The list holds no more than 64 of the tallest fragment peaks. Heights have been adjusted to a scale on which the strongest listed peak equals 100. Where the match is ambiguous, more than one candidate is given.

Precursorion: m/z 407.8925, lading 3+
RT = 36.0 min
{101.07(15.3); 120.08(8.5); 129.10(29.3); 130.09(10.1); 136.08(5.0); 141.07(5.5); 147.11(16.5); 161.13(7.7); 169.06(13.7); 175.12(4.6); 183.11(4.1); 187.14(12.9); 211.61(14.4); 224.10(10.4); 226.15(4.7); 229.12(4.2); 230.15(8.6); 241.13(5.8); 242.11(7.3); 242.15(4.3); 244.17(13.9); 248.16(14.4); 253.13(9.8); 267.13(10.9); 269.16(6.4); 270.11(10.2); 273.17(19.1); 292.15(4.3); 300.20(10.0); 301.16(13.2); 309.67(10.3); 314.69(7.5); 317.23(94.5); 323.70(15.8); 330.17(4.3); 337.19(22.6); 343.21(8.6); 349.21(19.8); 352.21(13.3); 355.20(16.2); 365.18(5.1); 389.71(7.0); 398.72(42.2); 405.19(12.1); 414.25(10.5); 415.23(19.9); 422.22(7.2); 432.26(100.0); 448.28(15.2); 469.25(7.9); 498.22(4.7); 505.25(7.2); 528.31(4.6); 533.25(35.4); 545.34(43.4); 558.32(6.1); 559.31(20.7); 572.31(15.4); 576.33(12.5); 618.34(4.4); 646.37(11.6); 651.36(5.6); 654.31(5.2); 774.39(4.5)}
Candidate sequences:
#1 TRM[+15.9949]QLQVTTK: 99%
Mods: oxidation on M3 | Error: +0.8 ppm | Explained intensity: 27% | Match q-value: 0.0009 | Protein match: Mitochondrial 2-oxodicarboxylate carrier 1 (ODC1, Q03028) | Residues: 37-46 | Order not fixed by the main ion series: T1-M3
Annotated peaks: 101.07 -> Q immonium, 129.10 -> y1-18, 130.09 -> y1-17, 147.11 -> y1, 230.15 -> y2-18, 241.13 -> b2-17, 248.16 -> y2, 267.13 -> b4^2, 349.21 -> y3, 405.19 -> b3, 448.28 -> y4, 469.25 -> b4-64, 505.25 -> a4, 533.25 -> b4, 558.32 -> y5-18, 559.31 -> y5-17, 576.33 -> y5, 774.39 -> b6

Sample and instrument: Sample species: Saccharomyces cerevisiae. Recorded for this sample: material: mitochondria. Proteins were cut into peptides with trypsin. Spectra were acquired on Orbitrap Exploris 480.